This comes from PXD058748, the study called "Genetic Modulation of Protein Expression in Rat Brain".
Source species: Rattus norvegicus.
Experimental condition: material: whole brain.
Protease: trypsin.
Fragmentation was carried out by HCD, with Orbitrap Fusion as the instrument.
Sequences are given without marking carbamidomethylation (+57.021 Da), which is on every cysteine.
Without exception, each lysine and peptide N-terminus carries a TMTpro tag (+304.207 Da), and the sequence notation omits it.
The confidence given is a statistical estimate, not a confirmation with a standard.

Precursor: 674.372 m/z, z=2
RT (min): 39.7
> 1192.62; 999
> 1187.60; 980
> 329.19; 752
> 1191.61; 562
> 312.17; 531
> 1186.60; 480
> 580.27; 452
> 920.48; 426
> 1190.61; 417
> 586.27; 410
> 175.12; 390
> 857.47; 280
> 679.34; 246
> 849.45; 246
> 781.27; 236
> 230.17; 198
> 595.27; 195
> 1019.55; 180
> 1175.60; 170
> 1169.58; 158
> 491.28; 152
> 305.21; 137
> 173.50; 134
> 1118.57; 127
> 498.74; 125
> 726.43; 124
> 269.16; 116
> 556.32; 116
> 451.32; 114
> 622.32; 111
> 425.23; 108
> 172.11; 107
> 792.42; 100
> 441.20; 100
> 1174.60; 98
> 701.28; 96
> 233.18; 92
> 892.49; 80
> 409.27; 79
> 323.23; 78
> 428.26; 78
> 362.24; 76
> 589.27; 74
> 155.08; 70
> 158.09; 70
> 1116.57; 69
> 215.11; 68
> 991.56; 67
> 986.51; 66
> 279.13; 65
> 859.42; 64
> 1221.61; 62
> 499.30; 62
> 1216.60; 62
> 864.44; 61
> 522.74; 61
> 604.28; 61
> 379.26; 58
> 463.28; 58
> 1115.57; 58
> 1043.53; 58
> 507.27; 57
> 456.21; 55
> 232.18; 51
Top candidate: GEMGLGAVPGR
How sure: confident, 99%
Competing matches: n/a
Molecular formula: C51[13C]7H99N15[15N]2O17S; Explained intensity: 37%; Cleavages seen: 9 of 10; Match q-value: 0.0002; Species: Rattus norvegicus; Measured neutral mass: 1346.729 Da; Residues the ladder does not order: P9-G10
Matched peaks:
175.12 → y1
329.19 → y3
428.26 → y4
499.30 → y5
556.32 → y6
726.43 → y8
857.47 → y9
986.51 → y10
362.24 → b1
491.28 → b2
622.32 → b3
679.34 → b4
792.42 → b5
849.45 → b6
920.48 → b7
1019.55 → b8
158.09 → y1-NH3
215.11 → y2-NH3
312.17 → y3-NH3
463.28 → a2
892.49 → a7
991.56 → a8
305.21 → whole tag